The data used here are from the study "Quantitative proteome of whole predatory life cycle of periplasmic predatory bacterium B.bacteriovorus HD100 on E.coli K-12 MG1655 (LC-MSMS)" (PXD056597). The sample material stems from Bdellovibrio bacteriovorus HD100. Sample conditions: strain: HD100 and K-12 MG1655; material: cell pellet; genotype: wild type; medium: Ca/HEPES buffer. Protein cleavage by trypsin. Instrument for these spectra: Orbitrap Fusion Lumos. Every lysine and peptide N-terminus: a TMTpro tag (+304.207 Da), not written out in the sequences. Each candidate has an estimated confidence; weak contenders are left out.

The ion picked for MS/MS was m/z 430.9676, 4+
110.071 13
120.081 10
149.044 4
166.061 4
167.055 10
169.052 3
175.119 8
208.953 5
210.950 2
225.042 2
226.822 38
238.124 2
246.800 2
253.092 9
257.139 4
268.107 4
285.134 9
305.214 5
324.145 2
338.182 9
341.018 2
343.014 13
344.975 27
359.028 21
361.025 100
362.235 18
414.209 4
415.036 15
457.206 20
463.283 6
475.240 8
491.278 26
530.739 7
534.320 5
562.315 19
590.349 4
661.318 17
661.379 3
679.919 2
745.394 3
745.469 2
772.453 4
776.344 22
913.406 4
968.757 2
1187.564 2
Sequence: GEAVFHDWHYR
Estimated probability: 0.99
Also possible: none
Modifications: only the fixed ones
Elemental formula: C74[13C]7H110N20[15N]2O20
Monoisotopic mass: 1719.8442 Da
Error: -1.7 ppm
Bonds covered: 10 of 10
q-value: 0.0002
Taxon: Bdellovibrio bacteriovorus
Fragment assignments: 110.071 imm. H; 120.081 imm. F; 175.119 y(1)+; 238.124 y(3)++; 305.214 intact tag; 338.182 y(2)+; 362.235 b(1)+; 457.206 y(6)++; 463.283 a(2)+; 475.240 y(3)+; 491.278 b(2)+; 530.739 y(7)++; 534.320 a(3)+; 562.315 b(3)+; 661.318 y(4)+; 661.379 b(4)+; 776.344 y(5)+; 913.406 y(6)+